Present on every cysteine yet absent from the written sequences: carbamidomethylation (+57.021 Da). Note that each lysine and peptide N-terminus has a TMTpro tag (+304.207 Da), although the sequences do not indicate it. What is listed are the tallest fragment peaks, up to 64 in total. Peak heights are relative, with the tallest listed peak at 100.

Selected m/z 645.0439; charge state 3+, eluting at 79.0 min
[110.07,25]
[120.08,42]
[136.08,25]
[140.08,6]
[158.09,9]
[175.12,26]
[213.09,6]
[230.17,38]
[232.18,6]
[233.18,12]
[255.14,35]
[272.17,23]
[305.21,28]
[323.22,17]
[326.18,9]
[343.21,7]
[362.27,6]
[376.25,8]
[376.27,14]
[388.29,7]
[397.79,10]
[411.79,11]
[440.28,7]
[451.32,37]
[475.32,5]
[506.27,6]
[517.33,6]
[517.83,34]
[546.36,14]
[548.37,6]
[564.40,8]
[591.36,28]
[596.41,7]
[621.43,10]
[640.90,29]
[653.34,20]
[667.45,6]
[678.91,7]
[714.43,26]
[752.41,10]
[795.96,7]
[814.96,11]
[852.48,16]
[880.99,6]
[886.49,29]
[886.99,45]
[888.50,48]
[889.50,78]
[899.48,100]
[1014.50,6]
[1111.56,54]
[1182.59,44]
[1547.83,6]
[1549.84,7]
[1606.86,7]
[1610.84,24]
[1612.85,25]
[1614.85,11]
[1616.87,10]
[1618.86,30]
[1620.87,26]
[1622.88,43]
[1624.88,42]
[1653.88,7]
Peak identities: none made
Leading candidate: none found

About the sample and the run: The origin of the sample is Homo sapiens. Digestion was done with trypsin. These are HCD spectra acquired on Orbitrap Exploris 480.